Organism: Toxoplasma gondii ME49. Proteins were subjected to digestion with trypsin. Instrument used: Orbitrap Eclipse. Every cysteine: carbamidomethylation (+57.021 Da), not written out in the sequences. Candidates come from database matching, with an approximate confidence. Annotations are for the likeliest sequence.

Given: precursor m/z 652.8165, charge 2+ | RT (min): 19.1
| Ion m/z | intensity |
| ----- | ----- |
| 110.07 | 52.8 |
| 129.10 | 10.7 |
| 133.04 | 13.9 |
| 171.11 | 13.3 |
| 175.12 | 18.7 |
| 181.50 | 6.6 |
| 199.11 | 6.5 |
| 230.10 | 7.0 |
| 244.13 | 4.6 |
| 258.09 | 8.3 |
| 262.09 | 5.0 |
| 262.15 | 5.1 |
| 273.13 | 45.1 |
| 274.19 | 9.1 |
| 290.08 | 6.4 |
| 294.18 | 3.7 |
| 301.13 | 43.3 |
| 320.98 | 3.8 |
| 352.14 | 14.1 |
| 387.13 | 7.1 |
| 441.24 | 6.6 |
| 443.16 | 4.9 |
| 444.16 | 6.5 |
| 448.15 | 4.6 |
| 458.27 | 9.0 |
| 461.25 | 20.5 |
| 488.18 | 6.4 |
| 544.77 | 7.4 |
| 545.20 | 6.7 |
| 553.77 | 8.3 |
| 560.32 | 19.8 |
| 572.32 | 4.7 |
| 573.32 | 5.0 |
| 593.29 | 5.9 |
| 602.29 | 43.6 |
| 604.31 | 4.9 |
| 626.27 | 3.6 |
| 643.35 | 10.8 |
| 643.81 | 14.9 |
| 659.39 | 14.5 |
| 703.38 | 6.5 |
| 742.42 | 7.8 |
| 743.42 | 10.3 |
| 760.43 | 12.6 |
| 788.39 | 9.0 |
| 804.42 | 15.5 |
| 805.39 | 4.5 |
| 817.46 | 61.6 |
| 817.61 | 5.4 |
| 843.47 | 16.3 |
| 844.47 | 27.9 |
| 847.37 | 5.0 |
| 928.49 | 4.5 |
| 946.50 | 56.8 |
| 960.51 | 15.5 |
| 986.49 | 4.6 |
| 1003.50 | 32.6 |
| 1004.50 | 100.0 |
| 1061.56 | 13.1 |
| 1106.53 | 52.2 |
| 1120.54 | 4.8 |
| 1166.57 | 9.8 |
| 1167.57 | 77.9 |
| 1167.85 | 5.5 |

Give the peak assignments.
ion	m/z
y1 +R	175.12
y2 +S	262.15
y4 +AQ	461.25
y5 +V	560.32
y6 +V	659.39
y7 +T	760.43
y8 +G	817.46
y9 +E	946.50
y10 +C	1106.53
y10^2+	553.77
y11^2+ +P	602.29
b2 +TP	199.11
b4 +CE	488.18
b5 +G	545.20
y7-H2O	742.42
y9-H2O	928.49
y10-H2O^2+	544.77
y11-H2O^2+	593.29
a2	171.11
prec-H2O^2+	643.81
int(PCE)	387.13
int(PCEG)	444.16
int(CEGT)	448.15
imm(C(cam))	133.04

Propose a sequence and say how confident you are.
- TPCEGTVVAQSR, 0.99

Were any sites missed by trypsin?
No, none.

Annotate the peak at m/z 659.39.
The m/z 659.39 peak is y6, meaning the last 6 residues (VVAQSR), charge 1+.

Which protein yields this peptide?
Cysteine repeat modular protein A (TGRH88_069420, A0A7J6K144), residues 952 to 963.